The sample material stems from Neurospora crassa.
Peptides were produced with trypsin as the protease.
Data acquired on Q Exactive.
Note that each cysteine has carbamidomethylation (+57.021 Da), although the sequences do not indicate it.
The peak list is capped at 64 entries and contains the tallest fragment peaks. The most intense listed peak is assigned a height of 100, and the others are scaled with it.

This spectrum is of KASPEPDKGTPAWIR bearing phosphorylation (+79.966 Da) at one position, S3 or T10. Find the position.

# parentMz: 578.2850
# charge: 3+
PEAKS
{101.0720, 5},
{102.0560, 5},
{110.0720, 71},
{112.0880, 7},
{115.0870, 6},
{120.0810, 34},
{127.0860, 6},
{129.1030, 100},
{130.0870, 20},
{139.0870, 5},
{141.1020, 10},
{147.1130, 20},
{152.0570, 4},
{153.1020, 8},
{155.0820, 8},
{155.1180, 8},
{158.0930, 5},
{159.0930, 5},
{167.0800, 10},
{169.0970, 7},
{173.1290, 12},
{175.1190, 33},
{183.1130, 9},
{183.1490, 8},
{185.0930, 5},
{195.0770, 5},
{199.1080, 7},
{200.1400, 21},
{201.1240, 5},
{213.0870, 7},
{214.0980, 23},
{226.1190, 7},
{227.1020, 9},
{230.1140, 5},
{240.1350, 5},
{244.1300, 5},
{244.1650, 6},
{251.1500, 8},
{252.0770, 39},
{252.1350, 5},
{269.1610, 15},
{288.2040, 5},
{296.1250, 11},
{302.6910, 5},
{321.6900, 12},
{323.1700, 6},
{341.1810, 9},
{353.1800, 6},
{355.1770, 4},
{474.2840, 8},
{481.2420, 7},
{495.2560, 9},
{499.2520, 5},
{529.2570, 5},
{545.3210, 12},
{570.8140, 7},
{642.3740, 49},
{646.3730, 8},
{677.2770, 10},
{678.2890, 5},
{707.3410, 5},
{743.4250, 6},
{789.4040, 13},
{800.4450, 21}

Checked against y10++ at 570.8140, y6+ at 743.4250 and y7+ at 800.4450: S3 fits, no fit for T10. The residue carrying it is S3: KAS[Phospho]PEPDKGTPAWIR.

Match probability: 99%
Ion assignments: 175.1190 is y1+; 288.2040 is y2+; 474.2840 is y3+; 545.3210 is y4+; 642.3740 is y5+; 321.6900 is y5++; 743.4250 is y6+; 800.4450 is y7+; 570.8140 is y10++; 200.1400 is b2+; 158.0930 is y1-NH3+; 183.1130 is b2-NH3+; 269.1610 is b3-H3PO4+; 495.2560 is b5-H3PO4+; 707.3410 is b7-H3PO4+; 341.1810 is int PDK; 355.1770 is int PAW; 499.2520 is int PDKGT; 102.0560 is Imm-E; 112.0880 is Imm-R-NH3; 159.0930 is Imm-W